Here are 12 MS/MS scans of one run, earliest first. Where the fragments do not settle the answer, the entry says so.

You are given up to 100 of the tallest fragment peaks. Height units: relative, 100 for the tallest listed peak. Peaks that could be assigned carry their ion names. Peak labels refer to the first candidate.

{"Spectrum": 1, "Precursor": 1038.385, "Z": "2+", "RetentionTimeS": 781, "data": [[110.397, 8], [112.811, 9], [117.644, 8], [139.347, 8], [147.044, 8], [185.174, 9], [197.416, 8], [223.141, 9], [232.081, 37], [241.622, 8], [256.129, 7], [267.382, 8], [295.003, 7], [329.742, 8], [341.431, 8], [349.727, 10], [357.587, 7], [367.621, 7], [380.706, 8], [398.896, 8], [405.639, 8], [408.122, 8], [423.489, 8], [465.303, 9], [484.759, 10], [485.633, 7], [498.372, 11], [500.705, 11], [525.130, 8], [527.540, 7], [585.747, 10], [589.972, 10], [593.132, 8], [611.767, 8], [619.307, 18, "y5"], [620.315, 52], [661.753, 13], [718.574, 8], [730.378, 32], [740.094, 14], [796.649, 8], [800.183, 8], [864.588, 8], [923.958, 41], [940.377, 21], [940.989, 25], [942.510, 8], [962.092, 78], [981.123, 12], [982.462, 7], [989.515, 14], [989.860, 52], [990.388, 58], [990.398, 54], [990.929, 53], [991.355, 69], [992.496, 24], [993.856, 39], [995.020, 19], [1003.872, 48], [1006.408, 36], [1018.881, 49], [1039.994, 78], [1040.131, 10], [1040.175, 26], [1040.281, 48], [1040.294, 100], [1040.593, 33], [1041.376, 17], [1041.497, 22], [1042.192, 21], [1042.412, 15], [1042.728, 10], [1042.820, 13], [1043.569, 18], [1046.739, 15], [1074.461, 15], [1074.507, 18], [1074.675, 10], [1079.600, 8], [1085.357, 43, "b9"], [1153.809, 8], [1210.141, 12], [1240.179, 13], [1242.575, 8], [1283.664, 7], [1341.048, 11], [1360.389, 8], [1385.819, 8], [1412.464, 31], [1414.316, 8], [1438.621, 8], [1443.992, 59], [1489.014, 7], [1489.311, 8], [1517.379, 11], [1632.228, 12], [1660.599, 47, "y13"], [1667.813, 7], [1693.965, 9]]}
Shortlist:
* RGDSES(ph)EEDEQDSEEVR - 30%
* RGDS(ph)ESEEDEQDSEEVR - 30%

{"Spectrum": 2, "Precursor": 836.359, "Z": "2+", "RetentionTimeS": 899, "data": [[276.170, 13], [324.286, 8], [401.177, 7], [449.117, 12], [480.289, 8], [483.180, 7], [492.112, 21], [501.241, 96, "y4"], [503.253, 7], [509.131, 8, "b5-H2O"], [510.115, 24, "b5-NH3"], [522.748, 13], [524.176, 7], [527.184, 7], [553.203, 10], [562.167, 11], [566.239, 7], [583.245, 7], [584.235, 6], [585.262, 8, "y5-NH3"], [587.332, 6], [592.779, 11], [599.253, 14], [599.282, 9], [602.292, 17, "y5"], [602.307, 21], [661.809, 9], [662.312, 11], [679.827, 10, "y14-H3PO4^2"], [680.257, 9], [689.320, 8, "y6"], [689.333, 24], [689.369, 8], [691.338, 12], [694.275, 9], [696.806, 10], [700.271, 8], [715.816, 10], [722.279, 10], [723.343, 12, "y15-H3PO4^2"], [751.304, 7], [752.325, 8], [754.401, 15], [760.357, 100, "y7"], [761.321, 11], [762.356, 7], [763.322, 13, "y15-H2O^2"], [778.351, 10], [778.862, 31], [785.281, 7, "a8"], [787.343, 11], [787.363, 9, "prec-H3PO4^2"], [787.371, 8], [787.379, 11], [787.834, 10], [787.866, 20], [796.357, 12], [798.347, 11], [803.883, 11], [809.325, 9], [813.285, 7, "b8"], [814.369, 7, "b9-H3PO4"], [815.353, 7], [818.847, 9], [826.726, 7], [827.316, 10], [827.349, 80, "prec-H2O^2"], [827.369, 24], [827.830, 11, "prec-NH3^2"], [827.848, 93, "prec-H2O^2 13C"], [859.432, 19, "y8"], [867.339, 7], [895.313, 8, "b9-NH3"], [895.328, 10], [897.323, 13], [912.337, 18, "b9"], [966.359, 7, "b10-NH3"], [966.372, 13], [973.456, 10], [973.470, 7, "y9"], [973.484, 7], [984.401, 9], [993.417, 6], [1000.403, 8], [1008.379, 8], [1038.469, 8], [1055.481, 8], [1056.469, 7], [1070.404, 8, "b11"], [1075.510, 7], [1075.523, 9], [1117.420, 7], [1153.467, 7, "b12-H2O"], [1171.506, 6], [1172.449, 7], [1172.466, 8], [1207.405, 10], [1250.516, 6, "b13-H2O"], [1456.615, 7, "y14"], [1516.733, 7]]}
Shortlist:
* QSSGS(ph)ATNVASTPDNR - 35%
* QSS(ph)GSATNVASTPDNR - 30%
* QS(ph)SGSATNVASTPDNR - 10%
* QSSGSAT(ph)NVASTPDNR - 5%

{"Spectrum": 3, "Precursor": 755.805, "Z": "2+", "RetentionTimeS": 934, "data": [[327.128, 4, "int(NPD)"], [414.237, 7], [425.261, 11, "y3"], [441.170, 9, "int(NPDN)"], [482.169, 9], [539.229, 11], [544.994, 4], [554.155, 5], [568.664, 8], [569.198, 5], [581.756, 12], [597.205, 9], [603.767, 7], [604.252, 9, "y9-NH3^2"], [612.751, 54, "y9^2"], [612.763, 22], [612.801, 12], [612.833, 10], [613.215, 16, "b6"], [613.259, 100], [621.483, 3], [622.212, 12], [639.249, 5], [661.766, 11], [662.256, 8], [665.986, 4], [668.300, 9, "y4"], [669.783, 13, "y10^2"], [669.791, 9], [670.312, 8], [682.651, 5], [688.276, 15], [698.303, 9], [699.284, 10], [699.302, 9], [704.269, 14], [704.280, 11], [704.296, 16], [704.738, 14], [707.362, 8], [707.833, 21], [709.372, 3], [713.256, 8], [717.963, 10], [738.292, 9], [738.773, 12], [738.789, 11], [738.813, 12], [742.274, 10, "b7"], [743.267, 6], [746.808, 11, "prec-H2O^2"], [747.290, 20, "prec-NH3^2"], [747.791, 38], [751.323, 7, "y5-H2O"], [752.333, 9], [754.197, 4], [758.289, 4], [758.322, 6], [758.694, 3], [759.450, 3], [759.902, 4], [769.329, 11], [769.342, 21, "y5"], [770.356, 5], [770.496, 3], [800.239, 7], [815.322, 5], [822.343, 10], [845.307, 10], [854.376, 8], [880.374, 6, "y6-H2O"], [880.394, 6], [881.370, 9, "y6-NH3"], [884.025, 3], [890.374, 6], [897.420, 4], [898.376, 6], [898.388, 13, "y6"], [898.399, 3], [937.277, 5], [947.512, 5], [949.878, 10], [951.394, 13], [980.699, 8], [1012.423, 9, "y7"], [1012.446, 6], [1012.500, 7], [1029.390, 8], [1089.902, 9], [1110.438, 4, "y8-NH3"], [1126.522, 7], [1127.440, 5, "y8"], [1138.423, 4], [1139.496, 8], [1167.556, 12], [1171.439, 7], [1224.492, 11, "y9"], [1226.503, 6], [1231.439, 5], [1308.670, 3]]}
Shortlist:
* DGNPDNETY(ph)LHR - 99%

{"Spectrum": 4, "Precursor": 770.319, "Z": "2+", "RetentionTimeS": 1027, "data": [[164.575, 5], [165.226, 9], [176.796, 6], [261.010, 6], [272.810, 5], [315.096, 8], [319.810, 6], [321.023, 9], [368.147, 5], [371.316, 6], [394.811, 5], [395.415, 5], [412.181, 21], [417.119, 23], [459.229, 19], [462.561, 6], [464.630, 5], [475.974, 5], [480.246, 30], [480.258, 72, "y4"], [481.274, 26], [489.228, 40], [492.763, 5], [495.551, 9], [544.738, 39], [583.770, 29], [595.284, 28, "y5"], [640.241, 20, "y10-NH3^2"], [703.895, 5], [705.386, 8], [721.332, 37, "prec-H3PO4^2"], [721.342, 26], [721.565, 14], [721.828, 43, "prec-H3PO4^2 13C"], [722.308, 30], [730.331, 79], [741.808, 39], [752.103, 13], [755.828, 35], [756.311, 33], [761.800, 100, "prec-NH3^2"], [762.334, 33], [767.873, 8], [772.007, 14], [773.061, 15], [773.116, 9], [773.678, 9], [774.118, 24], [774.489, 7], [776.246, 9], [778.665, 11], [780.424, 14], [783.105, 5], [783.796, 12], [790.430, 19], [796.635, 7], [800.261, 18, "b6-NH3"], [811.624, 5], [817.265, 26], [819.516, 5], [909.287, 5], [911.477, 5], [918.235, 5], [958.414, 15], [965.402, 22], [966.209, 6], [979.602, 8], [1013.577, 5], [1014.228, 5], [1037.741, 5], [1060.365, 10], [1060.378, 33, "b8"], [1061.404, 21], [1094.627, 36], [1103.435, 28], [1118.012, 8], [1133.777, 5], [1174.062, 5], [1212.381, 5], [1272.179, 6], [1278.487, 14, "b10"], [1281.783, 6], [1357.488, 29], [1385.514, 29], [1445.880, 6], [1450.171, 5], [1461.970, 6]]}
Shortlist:
* RSENSY(ph)QDAFSR - 70%
* RSENS(ph)YQDAFSR - 10%
* RS(ph)ENSYQDAFSR - 5%

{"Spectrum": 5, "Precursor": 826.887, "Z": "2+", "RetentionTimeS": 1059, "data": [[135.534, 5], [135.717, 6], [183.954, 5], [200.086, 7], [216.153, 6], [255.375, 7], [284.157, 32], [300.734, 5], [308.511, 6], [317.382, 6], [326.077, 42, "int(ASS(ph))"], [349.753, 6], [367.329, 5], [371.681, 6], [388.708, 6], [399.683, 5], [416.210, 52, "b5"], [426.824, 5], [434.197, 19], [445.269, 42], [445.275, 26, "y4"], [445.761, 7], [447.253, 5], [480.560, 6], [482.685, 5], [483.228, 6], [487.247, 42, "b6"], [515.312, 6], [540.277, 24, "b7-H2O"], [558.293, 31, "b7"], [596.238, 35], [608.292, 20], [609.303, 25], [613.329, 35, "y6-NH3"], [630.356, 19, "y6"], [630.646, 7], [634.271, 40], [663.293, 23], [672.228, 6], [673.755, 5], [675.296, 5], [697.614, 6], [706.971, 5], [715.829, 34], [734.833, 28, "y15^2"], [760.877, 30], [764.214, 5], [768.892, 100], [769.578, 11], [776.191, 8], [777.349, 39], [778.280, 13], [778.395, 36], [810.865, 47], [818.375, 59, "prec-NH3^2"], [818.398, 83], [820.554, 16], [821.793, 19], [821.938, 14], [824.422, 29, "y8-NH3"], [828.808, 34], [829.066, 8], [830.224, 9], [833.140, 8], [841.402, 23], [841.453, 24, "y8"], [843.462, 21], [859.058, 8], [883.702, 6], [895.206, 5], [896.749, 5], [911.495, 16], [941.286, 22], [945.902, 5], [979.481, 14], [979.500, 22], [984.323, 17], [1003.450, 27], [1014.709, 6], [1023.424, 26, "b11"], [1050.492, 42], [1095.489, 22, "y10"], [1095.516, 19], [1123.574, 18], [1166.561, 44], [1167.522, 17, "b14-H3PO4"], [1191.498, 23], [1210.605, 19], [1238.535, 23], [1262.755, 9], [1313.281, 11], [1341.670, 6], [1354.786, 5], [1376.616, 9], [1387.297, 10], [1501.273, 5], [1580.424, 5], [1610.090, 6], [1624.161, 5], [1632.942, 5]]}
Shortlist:
* LAGSSAASS(ph)PNGQGLQK - 50%
* LAGSSAAS(ph)SPNGQGLQK - 45%

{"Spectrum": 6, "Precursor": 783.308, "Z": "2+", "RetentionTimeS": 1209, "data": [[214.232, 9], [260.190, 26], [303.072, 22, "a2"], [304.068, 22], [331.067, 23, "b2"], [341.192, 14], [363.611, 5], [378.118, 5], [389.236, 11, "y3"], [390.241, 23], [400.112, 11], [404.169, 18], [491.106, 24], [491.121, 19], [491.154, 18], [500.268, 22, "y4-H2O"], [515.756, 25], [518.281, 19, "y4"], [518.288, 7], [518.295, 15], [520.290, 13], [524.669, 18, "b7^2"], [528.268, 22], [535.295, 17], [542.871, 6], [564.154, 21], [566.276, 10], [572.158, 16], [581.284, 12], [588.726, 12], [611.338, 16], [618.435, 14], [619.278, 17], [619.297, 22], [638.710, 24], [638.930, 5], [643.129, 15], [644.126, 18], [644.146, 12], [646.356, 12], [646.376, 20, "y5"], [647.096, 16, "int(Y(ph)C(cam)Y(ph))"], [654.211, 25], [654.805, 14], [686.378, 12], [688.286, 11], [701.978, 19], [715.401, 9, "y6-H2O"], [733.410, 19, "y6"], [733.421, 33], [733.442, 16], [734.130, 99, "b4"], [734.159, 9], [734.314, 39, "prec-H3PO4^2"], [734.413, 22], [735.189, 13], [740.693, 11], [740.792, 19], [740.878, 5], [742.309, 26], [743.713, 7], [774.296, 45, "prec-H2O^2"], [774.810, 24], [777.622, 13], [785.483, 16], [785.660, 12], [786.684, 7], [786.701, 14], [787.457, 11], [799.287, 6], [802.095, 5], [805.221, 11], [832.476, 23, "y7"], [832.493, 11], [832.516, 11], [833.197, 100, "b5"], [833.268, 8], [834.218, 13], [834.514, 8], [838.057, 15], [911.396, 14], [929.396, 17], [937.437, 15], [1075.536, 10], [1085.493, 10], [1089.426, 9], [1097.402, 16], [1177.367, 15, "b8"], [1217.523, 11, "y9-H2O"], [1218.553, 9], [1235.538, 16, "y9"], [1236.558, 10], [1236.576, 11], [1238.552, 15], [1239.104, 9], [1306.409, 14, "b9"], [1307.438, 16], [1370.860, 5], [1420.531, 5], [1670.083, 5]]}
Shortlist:
* SY(ph)C(cam)Y(ph)VSKEELK - 99%

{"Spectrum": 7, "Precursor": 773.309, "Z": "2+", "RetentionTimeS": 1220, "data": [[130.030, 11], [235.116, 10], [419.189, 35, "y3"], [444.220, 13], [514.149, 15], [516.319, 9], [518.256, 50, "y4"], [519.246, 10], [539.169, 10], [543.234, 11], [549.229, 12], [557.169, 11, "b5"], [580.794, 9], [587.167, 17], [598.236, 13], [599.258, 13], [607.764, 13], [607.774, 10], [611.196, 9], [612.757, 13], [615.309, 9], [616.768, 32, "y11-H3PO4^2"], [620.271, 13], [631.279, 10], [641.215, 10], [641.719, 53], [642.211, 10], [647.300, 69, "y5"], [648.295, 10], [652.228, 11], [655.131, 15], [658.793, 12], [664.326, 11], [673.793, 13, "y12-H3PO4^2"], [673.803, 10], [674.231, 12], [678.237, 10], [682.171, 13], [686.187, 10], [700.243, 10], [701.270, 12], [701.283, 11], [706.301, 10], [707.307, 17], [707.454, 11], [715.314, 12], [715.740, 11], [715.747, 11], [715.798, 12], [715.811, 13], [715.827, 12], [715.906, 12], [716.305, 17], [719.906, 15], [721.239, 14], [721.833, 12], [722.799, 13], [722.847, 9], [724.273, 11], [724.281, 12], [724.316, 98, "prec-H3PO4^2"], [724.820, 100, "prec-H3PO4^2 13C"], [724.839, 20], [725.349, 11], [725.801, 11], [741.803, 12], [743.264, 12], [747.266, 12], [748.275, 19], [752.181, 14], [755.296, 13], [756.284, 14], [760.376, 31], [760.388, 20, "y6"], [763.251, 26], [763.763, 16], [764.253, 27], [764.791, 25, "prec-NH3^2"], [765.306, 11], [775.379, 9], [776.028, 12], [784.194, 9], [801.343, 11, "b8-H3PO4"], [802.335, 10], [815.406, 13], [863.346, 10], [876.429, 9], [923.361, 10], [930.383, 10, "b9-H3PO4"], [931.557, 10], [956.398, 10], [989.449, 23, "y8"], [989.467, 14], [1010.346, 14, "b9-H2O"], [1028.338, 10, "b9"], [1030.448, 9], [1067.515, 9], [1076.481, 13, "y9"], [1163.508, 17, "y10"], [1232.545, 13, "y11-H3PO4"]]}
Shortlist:
* TNS(ph)SSNDLEVEDR - 80%
* TNSS(ph)SNDLEVEDR - 10%
* T(ph)NSSSNDLEVEDR - 10%

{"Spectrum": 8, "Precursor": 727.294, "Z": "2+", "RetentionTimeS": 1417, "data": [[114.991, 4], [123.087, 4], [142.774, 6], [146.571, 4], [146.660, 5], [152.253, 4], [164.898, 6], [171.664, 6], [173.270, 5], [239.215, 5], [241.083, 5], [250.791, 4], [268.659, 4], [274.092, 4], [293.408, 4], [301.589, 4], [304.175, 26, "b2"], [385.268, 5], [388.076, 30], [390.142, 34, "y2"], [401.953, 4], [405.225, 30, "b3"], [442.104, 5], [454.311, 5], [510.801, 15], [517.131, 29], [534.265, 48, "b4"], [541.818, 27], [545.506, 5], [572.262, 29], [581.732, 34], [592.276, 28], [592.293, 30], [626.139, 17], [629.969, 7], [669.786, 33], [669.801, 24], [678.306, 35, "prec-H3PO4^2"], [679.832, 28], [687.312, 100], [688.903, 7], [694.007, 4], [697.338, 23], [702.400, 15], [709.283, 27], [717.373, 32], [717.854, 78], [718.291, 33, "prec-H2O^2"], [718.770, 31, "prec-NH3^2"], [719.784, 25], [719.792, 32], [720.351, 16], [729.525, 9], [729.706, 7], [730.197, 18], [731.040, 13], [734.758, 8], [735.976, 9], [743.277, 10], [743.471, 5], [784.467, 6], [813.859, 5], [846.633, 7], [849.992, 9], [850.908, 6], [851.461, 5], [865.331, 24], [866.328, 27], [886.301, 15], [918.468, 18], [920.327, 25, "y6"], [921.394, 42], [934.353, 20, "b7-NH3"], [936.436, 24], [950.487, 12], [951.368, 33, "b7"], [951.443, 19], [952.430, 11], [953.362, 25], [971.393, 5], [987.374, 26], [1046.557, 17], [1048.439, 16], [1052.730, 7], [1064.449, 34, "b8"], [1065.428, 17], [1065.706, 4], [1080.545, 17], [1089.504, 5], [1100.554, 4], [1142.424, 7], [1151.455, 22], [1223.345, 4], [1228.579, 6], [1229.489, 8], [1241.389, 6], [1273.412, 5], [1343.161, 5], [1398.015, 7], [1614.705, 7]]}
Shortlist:
* RFTEY(ph)SSLY(ph)K - 55%
* RFTEYS(ph)SLY(ph)K - 25%
* RFTEYSS(ph)LY(ph)K - 15%

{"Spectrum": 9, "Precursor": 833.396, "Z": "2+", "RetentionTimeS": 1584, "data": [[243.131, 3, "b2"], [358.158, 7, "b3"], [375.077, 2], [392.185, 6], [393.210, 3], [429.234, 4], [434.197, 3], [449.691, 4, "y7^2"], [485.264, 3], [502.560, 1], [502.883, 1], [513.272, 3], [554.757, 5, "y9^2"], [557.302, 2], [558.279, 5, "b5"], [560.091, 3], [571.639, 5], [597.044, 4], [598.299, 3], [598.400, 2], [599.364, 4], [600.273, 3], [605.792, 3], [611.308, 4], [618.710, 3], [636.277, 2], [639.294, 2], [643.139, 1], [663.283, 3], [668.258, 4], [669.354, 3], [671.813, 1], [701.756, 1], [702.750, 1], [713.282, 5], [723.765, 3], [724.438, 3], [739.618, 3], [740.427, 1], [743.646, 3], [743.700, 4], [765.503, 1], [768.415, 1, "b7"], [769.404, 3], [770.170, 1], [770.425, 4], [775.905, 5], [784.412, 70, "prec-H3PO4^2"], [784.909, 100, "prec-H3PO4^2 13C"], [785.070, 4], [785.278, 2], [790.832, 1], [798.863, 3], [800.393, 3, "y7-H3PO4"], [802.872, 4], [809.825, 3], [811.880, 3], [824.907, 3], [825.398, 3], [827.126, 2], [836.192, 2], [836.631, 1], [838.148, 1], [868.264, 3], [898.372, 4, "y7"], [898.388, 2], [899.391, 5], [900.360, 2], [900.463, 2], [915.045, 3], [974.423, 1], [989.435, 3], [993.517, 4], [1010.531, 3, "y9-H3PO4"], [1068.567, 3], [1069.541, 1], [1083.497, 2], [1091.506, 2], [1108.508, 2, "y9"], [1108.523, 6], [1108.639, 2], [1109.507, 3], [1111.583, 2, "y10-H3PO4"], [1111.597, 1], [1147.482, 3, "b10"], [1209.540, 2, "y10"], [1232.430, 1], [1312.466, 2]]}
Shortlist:
* IEDVTPIPS(ph)DSTRR - 65%
* IEDVTPIPSDS(ph)TRR - 20%
* IEDVTPIPSDST(ph)RR - 5%

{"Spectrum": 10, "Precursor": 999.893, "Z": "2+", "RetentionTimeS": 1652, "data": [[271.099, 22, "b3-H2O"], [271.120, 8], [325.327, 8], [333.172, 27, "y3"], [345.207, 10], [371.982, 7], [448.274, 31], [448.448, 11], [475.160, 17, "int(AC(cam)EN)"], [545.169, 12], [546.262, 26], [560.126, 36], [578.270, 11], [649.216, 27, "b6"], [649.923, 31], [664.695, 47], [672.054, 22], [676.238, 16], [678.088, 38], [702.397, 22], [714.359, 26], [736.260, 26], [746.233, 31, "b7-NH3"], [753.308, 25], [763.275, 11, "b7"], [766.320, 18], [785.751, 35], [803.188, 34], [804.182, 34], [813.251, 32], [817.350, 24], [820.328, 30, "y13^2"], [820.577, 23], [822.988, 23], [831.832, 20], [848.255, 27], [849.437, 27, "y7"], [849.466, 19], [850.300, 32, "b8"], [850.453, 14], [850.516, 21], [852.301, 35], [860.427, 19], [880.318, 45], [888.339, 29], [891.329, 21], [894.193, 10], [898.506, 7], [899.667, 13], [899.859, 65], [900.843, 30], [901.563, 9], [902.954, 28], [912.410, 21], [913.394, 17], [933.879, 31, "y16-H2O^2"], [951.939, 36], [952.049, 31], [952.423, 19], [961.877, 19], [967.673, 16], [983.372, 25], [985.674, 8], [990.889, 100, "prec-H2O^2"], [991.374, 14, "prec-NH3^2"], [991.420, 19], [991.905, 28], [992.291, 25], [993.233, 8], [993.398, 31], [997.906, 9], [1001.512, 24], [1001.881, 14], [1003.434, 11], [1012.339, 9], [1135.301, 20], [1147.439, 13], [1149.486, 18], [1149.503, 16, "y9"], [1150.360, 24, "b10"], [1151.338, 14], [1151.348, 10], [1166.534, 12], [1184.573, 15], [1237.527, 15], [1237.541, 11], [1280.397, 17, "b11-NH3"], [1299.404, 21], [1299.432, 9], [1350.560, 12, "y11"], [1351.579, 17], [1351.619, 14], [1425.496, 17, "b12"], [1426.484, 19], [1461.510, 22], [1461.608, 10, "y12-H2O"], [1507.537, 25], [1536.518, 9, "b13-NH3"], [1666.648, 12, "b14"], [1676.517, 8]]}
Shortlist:
* NSSAC(cam)ENSGY(ph)FQQLEGK - 90%

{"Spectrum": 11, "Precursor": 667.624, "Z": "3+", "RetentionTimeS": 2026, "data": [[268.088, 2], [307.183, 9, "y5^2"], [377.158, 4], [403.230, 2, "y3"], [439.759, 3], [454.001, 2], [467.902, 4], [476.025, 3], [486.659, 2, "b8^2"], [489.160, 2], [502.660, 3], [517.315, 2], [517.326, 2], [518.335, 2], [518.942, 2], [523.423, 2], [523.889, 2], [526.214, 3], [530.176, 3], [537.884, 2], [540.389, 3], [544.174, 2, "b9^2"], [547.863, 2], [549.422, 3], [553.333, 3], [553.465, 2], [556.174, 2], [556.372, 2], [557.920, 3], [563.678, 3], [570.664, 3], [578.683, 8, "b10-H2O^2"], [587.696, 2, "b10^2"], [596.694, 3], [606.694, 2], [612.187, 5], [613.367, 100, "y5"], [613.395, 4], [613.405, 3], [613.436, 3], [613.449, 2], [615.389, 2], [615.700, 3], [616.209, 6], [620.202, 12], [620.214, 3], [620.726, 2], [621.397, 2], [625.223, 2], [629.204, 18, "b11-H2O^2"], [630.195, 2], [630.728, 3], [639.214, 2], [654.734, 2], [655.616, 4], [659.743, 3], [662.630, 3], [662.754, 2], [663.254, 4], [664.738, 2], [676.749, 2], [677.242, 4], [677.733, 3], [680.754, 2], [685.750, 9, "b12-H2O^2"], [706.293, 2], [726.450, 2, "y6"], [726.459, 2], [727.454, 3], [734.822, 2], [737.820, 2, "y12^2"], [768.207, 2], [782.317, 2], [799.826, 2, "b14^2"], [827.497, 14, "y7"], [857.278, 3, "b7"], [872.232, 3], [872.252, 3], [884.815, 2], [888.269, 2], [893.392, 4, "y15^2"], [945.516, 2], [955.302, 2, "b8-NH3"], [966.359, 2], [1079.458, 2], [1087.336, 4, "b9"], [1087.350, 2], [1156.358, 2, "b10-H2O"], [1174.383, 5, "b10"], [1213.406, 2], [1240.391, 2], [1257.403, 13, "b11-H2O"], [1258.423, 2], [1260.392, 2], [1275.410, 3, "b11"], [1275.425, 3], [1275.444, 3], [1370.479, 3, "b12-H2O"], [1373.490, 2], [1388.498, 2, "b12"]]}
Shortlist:
* SQSSHSY(ph)DDSTLPLIDR - 98%

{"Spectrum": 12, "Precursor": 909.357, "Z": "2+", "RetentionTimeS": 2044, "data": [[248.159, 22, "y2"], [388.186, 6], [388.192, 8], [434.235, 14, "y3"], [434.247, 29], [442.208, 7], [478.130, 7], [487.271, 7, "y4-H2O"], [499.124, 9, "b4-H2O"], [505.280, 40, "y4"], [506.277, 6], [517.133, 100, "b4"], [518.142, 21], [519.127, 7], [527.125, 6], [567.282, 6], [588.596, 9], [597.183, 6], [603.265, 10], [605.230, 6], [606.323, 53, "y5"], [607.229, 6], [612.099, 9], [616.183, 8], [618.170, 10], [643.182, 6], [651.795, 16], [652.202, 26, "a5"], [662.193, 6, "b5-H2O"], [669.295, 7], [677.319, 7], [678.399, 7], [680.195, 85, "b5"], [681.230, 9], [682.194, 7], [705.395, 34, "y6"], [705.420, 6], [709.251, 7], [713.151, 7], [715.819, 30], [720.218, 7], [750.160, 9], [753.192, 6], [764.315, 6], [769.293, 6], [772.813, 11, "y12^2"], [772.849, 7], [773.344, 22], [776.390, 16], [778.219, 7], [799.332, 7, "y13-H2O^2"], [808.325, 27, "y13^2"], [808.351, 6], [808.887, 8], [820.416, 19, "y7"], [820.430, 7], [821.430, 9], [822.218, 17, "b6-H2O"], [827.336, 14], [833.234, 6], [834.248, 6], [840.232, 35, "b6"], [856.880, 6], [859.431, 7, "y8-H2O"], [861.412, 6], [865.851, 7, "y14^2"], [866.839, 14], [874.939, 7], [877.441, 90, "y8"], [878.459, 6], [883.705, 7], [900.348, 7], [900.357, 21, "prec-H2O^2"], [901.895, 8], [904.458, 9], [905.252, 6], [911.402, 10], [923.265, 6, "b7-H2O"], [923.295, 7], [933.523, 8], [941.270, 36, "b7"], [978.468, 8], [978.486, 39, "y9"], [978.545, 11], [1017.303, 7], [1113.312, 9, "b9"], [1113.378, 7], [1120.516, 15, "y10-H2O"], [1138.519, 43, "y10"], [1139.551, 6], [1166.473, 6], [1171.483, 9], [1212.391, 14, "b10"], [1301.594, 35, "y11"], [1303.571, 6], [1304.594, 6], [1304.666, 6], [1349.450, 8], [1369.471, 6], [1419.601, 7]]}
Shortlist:
* SDAY(ph)YC(cam)TGDVTAWTK - 99%

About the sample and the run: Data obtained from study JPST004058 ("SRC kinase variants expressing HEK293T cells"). The biological source of the sample is Homo sapiens. Digest: trypsin.